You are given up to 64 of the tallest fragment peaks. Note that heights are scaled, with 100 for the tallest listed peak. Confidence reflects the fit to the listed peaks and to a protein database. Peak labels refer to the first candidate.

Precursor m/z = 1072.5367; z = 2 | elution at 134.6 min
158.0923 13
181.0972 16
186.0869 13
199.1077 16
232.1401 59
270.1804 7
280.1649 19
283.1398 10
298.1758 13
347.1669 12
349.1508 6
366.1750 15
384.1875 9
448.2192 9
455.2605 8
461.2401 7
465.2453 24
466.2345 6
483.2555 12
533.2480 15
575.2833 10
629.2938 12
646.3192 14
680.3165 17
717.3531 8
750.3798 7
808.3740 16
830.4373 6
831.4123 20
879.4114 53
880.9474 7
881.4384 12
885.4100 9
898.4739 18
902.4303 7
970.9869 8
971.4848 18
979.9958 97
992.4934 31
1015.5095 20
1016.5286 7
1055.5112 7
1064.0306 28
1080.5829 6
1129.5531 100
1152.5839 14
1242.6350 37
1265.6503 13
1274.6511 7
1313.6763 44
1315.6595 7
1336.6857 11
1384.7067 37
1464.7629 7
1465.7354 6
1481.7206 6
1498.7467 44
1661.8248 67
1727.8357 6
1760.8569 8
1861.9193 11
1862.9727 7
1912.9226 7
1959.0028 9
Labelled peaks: 232.1401 (y2 +GR), 347.1669 (y3 +D), 533.2480 (y4 +W), 680.3165 (y5 +F), 808.3740 (y6 +Q), 879.4114 (y7 +A), 992.4934 (y8 +I), 1129.5531 (y9 +H), 1242.6350 (y10 +I), 1313.6763 (y11 +A), 1384.7067 (y12 +A), 1498.7467 (y13 +N), 1661.8248 (y14 +Y), 1760.8569 (y15 +V), 880.9474 (y15^2), 1861.9193 (y16 +T), 1959.0028 (y17 +P), 979.9958 (y17^2), 186.0869 (b2 +NA), 283.1398 (b3 +P), 384.1875 (b4 +T), 483.2555 (b5 +V), 646.3192 (b6 +Y), 831.4123 (b8 +NA), 902.4303 (b9 +A), 1015.5095 (b10 +I), 1152.5839 (b11 +H), 1265.6503 (b12 +I), 1336.6857 (b13 +A), 1464.7629 (b14 +Q), 1912.9226 (b17 +FWD), 1481.7206 (y13-NH3), 970.9869 (y17-H2O^2), 971.4848 (y17-NH3^2), 366.1750 (b4-H2O), 465.2453 (b5-H2O), 466.2345 (b5-NH3), 629.2938 (b6-NH3), 885.4100 (b9-NH3), 158.0923 (a2), 455.2605 (a5), 1064.0306 (prec-NH3^2), 181.0972 (PT-H2O internal), 199.1077 (PT internal), 280.1649 (PTV-H2O internal), 298.1758 (PTV internal), 349.1508 (YNA internal), 448.2192 (VYNA internal), 461.2401 (PTVY internal), 575.2833 (PTVYN internal)
Candidates, best first:
  NAPTVYNAAIHIAQFWDGR (99%)
Share of listed intensity explained: 91%
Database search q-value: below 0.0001
Protein's organism: Aquifex aeolicus
Precursor neutral mass: 2143.059 Da
Order taken from the database: N1-A2, G18-R19

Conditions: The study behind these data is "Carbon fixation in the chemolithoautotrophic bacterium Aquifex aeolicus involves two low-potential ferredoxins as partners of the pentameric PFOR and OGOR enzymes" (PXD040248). The sample is from Aquifex aeolicus. Conditions of this sample: strain: VF5; material: cells; medium: SME mineral medium with H2/CO2 and thiosulfate; time: late exponential phase; extract: soluble fraction. Peptides were generated by digestion with trypsin. Recorded with HCD fragmentation (instrument: Q Exactive).